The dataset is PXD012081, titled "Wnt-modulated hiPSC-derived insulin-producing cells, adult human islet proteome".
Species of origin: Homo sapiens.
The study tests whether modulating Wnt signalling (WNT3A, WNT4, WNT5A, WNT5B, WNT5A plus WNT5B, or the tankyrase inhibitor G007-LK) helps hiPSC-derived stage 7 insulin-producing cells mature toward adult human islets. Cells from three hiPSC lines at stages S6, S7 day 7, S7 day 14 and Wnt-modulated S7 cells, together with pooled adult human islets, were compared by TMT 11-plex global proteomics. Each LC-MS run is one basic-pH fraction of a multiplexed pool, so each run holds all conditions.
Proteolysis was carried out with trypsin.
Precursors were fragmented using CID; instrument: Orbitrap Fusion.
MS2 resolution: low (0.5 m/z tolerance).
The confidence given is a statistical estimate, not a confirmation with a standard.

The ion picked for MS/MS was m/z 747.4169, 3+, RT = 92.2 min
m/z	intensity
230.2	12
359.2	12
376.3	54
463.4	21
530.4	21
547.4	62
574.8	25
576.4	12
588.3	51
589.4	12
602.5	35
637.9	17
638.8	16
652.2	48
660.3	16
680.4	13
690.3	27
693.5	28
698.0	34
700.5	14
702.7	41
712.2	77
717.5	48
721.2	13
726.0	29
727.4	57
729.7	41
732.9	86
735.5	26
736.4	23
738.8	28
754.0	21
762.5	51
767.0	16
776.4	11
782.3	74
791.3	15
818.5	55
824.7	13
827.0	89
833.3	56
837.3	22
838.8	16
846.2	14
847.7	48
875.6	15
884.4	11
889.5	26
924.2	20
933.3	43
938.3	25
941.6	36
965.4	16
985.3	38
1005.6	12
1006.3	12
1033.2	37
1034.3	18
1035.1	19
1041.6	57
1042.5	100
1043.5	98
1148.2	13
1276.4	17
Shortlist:
1. [TMT6plex]-ENDEEK[TMT6plex]VTFNLSK[TMT6plex], 0.99
Chemical formula: C90[13C]12H165N20[15N]3O32 | Theoretical neutral mass: 2239.2305 Da | Precursor mass error: -0.7 ppm | Matched intensity: 38% | Bonds covered: 12 of 12 | From protein: DNA/RNA-binding protein KIN17 (KIN, O60870) | Position in protein: 197-209 | Species: Homo sapiens | Neutral mass: 2239.229 Da | Stretches of unproven order: none
Fragment ions: 359.2 b1, 376.3 y1, 463.4 y2, 576.4 y3, 588.3 b3, 589.4 b3 13C, 602.5 b6^2, 652.2 b7^2, 690.3 y4, 693.5 b8-H2O^2, 698.0 y8^2, 702.7 b8^2, 717.5 b4, 762.5 y9^2, 767.0 b9-H2O^2, 776.4 b9^2, 827.0 y10^2, 833.3 b10^2, 875.6 y11-H2O^2, 884.4 y11^2, 889.5 b11^2, 924.2 b12-H2O^2, 933.3 b12^2, 941.6 y12^2